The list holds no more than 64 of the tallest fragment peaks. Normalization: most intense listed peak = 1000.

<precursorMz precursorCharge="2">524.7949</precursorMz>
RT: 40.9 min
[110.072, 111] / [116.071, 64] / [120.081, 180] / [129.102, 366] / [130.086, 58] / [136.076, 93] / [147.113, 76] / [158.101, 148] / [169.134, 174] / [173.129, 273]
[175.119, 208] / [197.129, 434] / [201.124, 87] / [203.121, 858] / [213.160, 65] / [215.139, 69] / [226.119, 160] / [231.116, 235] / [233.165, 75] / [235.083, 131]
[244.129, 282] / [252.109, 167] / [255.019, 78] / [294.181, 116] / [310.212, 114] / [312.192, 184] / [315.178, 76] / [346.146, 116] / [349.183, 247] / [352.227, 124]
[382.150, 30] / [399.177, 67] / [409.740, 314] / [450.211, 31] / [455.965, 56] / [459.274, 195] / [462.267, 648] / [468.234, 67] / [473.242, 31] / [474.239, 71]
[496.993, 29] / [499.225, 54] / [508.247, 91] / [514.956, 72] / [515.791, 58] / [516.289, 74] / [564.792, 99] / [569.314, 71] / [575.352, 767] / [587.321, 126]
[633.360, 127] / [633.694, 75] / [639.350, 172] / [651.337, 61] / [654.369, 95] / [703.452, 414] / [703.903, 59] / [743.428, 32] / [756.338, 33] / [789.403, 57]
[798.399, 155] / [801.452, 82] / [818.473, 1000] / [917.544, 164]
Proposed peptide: MVDKLLSSR
Certainty: 99%
Molecular formula: C44H81N13O14S
Calculated mass: 1047.5747 Da
Precursor mass error: +0.6 ppm
Matched intensity: 59%
Backbone bonds with an ion: 7 of 8
Protein's organism: Homo sapiens
Peak labels: 173.129 = internal LS-CO | 175.119 = y1 | 201.124 = internal LS | 203.121 = a2 | 231.116 = b2 | 244.129 = internal DK | 346.146 = b3 | 349.183 = y3 | 352.227 = y6++ | 409.740 = y7++ | 459.274 = y8++ | 462.267 = y4 | 474.239 = b4 | 515.791 = p-H2O++ | 516.289 = p-H2O++ M+1 | 569.314 = b5-H2O | 575.352 = y5 | 587.321 = b5 | 703.452 = y6 | 801.452 = y7-NH3 | 818.473 = y7 | 917.544 = y8

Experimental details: Material from Homo sapiens was analysed. Fragmentation mode: HCD.